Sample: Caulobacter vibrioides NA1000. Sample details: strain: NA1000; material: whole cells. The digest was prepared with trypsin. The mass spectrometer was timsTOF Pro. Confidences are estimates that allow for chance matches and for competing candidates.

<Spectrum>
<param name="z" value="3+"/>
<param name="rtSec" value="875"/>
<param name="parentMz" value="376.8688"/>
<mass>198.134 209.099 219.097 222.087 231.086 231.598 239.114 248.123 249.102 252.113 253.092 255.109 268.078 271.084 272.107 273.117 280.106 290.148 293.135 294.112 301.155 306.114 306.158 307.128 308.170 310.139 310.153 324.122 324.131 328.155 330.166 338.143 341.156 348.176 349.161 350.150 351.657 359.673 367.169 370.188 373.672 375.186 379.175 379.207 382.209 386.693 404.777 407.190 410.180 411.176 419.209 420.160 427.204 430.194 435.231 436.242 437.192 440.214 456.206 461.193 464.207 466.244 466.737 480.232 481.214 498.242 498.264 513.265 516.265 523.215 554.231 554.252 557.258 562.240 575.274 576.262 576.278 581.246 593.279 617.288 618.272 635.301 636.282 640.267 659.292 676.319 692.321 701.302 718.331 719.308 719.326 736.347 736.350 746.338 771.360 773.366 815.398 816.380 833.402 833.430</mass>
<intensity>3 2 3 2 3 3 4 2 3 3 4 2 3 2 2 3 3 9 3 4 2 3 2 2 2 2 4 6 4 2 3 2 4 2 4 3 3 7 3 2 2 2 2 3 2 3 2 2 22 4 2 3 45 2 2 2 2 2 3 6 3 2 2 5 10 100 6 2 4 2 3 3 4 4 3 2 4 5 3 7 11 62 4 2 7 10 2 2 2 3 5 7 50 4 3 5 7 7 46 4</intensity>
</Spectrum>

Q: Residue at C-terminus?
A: Arginine [R].

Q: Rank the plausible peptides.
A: PVVPTHAHDR, 99%

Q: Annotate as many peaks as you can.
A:
m/z 239.114: TH internal
m/z 253.092: HD internal
m/z 273.117: y(2)-NH3
m/z 290.148: y(2)
m/z 310.153: THA internal
m/z 324.131: AHD internal
m/z 359.673: y(6)-H2O(2+)
m/z 410.180: y(3)-NH3
m/z 427.204: y(3)
m/z 466.737: y(8)(2+)
m/z 480.232: y(4)-H2O
m/z 481.214: y(4)-NH3
m/z 498.242: y(4)
m/z 617.288: y(5)-H2O
m/z 618.272: y(5)-NH3
m/z 635.301: y(5)
m/z 659.292: PTHAHD internal
m/z 718.331: y(6)-H2O
m/z 719.326: y(6)-NH3
m/z 736.347: y(6)
m/z 815.398: y(7)-H2O
m/z 816.380: y(7)-NH3
m/z 833.402: y(7)

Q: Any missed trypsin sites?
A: None present.

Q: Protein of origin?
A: ATP-grasp domain protein (CCNA_03848, A0A0H3CDC5), residues 109 to 118.